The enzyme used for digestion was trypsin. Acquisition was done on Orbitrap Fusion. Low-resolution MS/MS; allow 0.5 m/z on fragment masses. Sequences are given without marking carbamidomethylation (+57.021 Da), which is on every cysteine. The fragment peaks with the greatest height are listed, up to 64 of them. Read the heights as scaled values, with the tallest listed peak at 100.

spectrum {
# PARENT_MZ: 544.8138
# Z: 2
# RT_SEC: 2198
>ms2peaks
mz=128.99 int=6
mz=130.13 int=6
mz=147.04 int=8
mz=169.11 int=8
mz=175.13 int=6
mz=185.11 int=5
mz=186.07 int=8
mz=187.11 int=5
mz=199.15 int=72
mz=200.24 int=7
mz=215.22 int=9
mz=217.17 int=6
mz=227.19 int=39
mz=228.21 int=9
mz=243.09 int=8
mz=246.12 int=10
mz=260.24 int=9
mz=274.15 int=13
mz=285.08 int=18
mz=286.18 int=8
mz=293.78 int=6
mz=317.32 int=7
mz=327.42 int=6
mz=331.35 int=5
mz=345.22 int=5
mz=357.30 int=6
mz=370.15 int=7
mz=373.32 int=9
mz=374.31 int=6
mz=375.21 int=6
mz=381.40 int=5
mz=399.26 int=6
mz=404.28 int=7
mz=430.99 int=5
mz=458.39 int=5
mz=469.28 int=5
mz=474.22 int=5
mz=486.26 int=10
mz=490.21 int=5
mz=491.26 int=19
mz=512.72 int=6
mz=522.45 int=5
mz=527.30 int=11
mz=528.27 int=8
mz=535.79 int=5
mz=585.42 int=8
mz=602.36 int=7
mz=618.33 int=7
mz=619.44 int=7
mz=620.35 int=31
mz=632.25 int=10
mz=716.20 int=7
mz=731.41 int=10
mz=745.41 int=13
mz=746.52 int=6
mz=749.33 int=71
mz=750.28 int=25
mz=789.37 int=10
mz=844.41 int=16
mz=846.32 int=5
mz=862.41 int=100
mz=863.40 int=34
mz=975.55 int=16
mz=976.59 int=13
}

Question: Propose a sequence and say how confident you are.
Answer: LLIEESSAVK, near certain

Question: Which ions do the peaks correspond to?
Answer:
128.99	y1-H2O
147.04	y1
199.15	a2
227.19	b2
246.12	y2
317.32	y3
375.21	y7++
404.28	y4
469.28	b4
474.22	y5-NH3
491.26	y5
535.79	precursor-H2O++
602.36	y6-H2O
620.35	y6
731.41	y7-H2O
749.33	y7
750.28	y7 13C
844.41	y8-H2O
862.41	y8
863.40	y8 13C
975.55	y9

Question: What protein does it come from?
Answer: Glutathione synthetase, chloroplastic (GSH2, P46416), residues 353 to 362; it is shared, with other genes numbering 4.

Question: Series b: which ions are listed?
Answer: b2 and b4.